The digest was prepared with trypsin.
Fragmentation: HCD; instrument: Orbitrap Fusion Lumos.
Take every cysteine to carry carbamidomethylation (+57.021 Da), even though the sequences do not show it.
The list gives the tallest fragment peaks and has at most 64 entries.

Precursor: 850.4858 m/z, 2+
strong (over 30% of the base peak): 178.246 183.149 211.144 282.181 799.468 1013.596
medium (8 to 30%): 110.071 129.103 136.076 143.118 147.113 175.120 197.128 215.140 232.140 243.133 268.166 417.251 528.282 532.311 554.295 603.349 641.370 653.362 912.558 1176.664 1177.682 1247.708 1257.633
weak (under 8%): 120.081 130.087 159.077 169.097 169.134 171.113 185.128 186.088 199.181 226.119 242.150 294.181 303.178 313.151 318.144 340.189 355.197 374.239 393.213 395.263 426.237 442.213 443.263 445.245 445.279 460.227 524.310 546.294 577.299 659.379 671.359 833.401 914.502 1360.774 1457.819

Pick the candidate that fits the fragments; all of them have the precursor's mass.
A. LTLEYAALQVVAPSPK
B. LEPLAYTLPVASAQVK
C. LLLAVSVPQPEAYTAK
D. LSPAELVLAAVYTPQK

Option B: LEPLAYTLPVASAQVK.

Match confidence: confident
Assignments: {"y1-H2O": 129.10, "y1-NH3": 130.09, "imm(Y)": 136.08, "int VA-CO": 143.12, "y1": 147.11, "int AS": 159.08, "int PV-CO": 169.13, "int VA": 171.11, "int PL-CO": 183.15, "int LA": 185.13, "int PV": 197.13, "int PL": 211.14, "a2": 215.14, "b2": 243.13, "int PVA": 268.17, "int PLA": 282.18, "b3": 340.19, "int PVAS": 355.20, "y3": 374.24, "int PVASA": 426.24, "int PLAY": 445.25, "y4": 445.28, "b5": 524.31, "y5": 532.31, "int PLAYT": 546.29, "int PVASAQ": 554.30, "y6": 603.35, "int PLAYTL": 659.38, "y8": 799.47, "y9": 912.56, "y10": 1013.60, "y11": 1176.66, "y12": 1247.71, "y13": 1360.77, "y14": 1457.82}